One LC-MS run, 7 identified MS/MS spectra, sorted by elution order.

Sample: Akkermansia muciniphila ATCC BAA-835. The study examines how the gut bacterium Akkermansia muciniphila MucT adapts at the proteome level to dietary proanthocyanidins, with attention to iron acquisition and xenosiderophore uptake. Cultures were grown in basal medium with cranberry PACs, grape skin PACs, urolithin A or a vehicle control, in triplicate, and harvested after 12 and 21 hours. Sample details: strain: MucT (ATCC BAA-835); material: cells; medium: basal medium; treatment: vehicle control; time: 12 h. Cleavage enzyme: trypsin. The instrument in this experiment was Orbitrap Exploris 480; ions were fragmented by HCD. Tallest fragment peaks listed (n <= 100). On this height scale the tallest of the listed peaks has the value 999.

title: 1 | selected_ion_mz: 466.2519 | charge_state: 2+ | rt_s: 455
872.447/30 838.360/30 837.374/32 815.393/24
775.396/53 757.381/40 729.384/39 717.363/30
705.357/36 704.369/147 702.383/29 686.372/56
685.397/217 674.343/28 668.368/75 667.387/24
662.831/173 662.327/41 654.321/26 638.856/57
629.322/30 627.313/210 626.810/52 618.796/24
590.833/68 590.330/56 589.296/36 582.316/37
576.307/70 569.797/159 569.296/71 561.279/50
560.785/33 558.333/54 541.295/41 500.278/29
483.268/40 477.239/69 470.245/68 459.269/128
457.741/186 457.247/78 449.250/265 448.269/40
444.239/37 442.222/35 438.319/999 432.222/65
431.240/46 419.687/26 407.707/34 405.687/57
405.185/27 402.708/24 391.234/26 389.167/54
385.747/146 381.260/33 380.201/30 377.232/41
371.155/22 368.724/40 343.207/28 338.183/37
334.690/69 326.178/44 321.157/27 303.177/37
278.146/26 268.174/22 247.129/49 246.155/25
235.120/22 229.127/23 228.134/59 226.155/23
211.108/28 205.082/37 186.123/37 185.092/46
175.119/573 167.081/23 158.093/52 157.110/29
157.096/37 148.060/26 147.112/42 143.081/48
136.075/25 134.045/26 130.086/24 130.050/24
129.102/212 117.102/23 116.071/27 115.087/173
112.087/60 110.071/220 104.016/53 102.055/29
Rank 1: RTLEEGAR (prob. 0.99)
Mods: none; Theoretical neutral mass: 930.4883 Da; Residues whose order the peaks leave open: L3-E4
Interpreted peaks:
102.055 → Imm-E
112.087 → Imm-R-NH3
157.110 → y1-H2O
158.093 → y1-NH3
175.119 → y1
229.127 → y2-NH3
246.155 → y2
303.177 → y3
432.222 → y4
457.247 → prec-H2O 2+
457.741 → prec-NH3 2+
500.278 → b4
629.322 → b5
674.343 → y6
729.384 → a7
757.381 → b7
775.396 → y7

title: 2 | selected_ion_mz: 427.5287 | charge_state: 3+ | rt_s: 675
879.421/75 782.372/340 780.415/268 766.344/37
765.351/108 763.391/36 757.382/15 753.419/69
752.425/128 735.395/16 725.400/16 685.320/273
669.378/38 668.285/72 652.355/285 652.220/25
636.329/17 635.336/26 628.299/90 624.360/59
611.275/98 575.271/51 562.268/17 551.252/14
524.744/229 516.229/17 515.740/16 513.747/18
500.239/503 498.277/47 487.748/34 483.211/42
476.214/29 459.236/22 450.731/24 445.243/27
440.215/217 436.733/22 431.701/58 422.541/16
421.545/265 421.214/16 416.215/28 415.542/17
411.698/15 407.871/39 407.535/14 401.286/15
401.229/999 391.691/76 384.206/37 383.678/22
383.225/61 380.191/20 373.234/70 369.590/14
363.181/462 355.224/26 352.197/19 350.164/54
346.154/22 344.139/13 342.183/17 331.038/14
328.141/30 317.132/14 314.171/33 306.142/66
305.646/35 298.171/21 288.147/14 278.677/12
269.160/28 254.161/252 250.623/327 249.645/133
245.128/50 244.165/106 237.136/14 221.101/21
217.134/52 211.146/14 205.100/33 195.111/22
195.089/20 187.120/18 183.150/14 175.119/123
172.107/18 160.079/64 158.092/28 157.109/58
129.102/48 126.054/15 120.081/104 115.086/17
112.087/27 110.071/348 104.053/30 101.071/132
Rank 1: MTPERDGGFDR (prob. 0.90)
Mods: none; Theoretical neutral mass: 1279.5615 Da; Residues whose order the peaks leave open: R5-D6, G7-D10
Interpreted peaks:
104.053 → Imm-M
112.087 → Imm-R-NH3
120.081 → Imm-F
157.109 → y1-H2O
158.092 → y1-NH3
175.119 → y1
205.100 → a2
350.164 → y9 3+
411.698 → y7 2+
476.214 → y8 2+
515.740 → y9-H2O 2+
516.229 → y9-NH3 2+
524.744 → y9 2+
551.252 → y5
575.271 → y10 2+
Probably co-isolated: RPFPPGQHGMR, 3+, precursor 427.22. Ions: b2 254.161, y3 363.181, b3 401.229, y4 500.239, y5 628.299, b6 652.355, y6 685.320, b7 780.415, y7 782.372, y8 879.421

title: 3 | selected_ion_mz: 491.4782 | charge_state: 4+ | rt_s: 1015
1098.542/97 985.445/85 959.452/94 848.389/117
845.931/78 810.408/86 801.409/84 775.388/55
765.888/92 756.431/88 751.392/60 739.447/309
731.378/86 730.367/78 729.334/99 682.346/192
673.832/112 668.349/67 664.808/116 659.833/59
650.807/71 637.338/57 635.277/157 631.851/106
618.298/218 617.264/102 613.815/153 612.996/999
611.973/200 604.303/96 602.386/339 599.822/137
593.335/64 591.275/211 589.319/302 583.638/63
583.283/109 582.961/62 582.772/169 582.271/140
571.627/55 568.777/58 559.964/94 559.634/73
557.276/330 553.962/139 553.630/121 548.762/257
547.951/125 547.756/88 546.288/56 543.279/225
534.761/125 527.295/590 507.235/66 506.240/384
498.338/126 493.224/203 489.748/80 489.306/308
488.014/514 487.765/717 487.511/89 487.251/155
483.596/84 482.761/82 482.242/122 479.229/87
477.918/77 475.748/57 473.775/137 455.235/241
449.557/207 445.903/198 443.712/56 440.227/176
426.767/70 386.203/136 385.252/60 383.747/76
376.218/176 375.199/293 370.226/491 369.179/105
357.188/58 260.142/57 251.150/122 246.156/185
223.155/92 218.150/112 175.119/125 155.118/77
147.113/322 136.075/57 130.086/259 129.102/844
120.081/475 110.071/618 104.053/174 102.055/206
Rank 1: MKEKPHPDMSFEMEAR (prob. 0.99)
Mods: none; Theoretical neutral mass: 1961.8798 Da; Residues whose order the peaks leave open: M1-K2, E3-H6, P7-D8
Interpreted peaks:
102.055 → Imm-E
104.053 → Imm-M
110.071 → Imm-H
120.081 → Imm-F
175.119 → y1
246.156 → y2
260.142 → b2
357.188 → y3-H2O
375.199 → y3
482.242 → b8 2+
506.240 → y4
547.756 → b9 2+
582.271 → b10-H2O 2+
582.772 → b10-H2O 2+ M+1
591.275 → b10 2+
617.264 → y5-H2O
635.277 → y5
664.808 → b11 2+
729.334 → b12 2+
751.392 → b6
Probably co-isolated: KAADGRDVYHIHIISAAK, 4+, precursor 492.02. Ions: y1 147.113, y2 218.150, y4 376.218, b4 386.203, y5 489.306, y6 602.386, y7 739.447

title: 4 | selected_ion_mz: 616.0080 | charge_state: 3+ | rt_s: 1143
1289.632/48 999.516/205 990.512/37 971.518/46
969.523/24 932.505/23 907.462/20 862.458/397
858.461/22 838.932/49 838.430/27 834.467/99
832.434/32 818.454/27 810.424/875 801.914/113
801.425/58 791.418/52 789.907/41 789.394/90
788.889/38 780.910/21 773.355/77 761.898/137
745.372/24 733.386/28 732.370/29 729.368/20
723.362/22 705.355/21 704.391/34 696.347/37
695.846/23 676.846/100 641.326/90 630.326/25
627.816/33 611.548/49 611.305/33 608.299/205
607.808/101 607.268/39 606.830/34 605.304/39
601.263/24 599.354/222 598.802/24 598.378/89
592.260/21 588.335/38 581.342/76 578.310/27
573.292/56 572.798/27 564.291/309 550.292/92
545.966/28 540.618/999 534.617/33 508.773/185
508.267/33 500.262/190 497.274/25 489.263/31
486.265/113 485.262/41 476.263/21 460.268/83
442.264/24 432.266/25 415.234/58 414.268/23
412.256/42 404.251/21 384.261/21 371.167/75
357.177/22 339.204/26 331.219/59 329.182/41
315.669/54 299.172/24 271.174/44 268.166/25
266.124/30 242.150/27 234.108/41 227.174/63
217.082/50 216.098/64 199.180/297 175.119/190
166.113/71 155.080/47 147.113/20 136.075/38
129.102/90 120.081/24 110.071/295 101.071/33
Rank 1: IIPGIAHKWAESPDRR (prob. 0.99)
Mods: none; Theoretical neutral mass: 1845.0009 Da; Residues whose order the peaks leave open: K8-E11, S12-D14
Interpreted peaks:
110.071 → Imm-H
166.113 → y2 2+
175.119 → y1
199.180 → a2
227.174 → b2
242.150 → internal GIA
268.166 → internal IPG
315.669 → y5 2+
331.219 → y2
339.204 → internal PGIA
476.263 → internal PGIAH
508.267 → y13 3+
540.618 → y14 3+
572.798 → y9 2+
578.310 → y15 3+
630.326 → y5
641.326 → y10 2+
676.846 → y11 2+
733.386 → y12 2+
761.898 → y13 2+
801.425 → y14-H2O 2+
801.914 → y14-NH3 2+
810.424 → y14 2+
858.461 → y15-NH3 2+
Probably co-isolated: GRFVPFSAHQS, 2+, precursor 616.81. Ions: y2 234.108, y3 371.167, b4 460.268, b6 704.391, y7 773.355, b7 791.418, b8 862.458, b9 999.516

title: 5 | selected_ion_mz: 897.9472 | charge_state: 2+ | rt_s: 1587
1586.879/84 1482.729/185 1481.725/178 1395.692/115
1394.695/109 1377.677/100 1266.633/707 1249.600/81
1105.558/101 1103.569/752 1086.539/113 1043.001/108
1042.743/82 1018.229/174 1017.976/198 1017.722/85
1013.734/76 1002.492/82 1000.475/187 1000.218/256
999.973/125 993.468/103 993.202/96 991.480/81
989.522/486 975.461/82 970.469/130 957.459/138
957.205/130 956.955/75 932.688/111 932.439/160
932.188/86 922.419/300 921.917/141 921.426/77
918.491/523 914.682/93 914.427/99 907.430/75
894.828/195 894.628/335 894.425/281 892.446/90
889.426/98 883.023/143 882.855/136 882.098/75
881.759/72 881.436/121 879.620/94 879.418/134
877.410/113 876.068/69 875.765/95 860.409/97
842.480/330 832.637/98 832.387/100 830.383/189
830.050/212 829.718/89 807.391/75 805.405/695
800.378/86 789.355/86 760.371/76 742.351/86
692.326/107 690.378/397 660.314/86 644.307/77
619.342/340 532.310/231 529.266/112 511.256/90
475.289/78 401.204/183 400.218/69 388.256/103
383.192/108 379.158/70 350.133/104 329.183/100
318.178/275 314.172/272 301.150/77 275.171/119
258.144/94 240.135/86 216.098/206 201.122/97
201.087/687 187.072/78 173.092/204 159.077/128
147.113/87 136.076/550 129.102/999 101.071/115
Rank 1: AELSQYNALDASGSLQK (prob. 0.99)
Mods: none; Theoretical neutral mass: 1793.8796 Da; Residues whose order the peaks leave open: A1-E2
Interpreted peaks:
101.071 → Imm-Q
129.102 → y1-H2O
136.076 → Imm-Y
147.113 → y1
159.077 → internal AS
173.092 → a2
187.072 → internal DA
201.087 → b2
201.122 → internal LS
216.098 → internal SQ
258.144 → y2-NH3
275.171 → y2
314.172 → b3
329.183 → internal LSQ
383.192 → b4-H2O
388.256 → y3
401.204 → b4
475.289 → y4
511.256 → b5-H2O
529.266 → b5
532.310 → y5
619.342 → y6
690.378 → y7
692.326 → b6
805.405 → y8
877.410 → b8
918.491 → y9
989.522 → y10
1086.539 → y11-NH3
1103.569 → y11
1249.600 → y12-NH3
1266.633 → y12
1377.677 → y13-NH3
1394.695 → y13
1395.692 → y13 M+1
1481.725 → y14
1482.729 → y14 M+1

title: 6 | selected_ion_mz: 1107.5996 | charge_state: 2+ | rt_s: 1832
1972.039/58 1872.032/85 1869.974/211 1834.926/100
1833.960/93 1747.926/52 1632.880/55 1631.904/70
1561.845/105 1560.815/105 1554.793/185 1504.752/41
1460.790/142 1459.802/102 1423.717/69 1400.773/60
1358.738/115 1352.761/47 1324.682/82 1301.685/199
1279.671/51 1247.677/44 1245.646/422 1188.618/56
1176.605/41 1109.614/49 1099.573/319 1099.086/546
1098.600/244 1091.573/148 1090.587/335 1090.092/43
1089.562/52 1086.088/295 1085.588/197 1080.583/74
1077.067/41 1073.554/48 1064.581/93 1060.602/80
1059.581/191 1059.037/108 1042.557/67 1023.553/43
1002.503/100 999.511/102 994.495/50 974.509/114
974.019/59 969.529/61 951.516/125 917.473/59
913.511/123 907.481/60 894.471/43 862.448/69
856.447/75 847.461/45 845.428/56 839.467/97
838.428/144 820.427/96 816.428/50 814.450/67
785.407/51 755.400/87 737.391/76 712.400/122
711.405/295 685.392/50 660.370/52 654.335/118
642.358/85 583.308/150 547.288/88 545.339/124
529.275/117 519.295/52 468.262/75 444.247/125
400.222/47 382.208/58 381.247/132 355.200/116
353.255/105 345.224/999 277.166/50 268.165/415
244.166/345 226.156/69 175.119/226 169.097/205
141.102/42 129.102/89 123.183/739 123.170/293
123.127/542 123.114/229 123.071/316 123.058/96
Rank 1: SIVTQREVPLQTPSFADGLR (prob. 0.90)
Mods: none; Theoretical neutral mass: 2213.1804 Da; Residues whose order the peaks leave open: S1-T4, Q5-R6, P9-T12, P13-D17, G18-L19
Interpreted peaks:
175.119 → y1
345.224 → y3
685.392 → b6
814.450 → b7
845.428 → y8-NH3
862.448 → y8
907.481 → y16 2+
913.511 → b8
1073.554 → y10-H2O
1098.600 → prec-H2O 2+
1099.086 → prec-NH3 2+
1301.685 → y12
1352.761 → b12
1400.773 → y13
1869.974 → b17

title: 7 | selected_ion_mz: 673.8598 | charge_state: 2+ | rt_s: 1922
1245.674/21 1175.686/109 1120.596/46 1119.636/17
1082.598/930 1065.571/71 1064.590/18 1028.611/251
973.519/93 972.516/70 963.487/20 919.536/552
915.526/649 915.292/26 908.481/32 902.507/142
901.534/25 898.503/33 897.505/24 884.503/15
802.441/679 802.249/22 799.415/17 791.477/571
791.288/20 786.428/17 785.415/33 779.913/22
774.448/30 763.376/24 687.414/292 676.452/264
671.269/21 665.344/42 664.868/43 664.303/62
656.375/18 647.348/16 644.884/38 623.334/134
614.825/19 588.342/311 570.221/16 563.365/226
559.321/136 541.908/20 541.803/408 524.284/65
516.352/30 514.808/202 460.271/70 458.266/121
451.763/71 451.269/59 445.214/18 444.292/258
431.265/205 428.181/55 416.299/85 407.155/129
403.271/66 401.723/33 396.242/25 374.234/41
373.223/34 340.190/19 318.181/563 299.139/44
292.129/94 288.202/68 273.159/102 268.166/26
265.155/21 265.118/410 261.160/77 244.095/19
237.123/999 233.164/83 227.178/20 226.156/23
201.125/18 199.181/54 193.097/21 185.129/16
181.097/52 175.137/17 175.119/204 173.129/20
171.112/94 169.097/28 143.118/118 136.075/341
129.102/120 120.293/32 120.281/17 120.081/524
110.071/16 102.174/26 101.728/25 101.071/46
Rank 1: TYYQDIFKLR (prob. 0.99)
Mods: none; Theoretical neutral mass: 1345.7030 Da; Residues whose order the peaks leave open: none
Interpreted peaks:
101.071 → Imm-Q
120.081 → Imm-F
136.075 → Imm-Y
175.119 → y1
233.164 → internal IF-CO
237.123 → a2
261.160 → internal IF
265.118 → b2
288.202 → y2
292.129 → internal YQ
396.242 → y6 2+
407.155 → internal YQD
416.299 → y3
428.181 → b3
451.269 → y7-H2O 2+
451.763 → y7-NH3 2+
460.271 → y7 2+
541.803 → y8 2+
563.365 → y4
570.221 → internal YYQD
614.825 → y9-NH3 2+
623.334 → y9 2+
665.344 → prec-NH3 2+
671.269 → b5
676.452 → y5
774.448 → y6-NH3
791.477 → y6
902.507 → y7-NH3
919.536 → y7
1064.590 → y8-H2O
1065.571 → y8-NH3
1082.598 → y8
Probably co-isolated: GLFLIDKDGIVR, 2+, precursor 673.40. Ions: b2 171.112, b3 318.181, b4 431.265, y4 444.292, y5 559.321, y6 687.414, y7 802.441, y8 915.526, y9 1028.611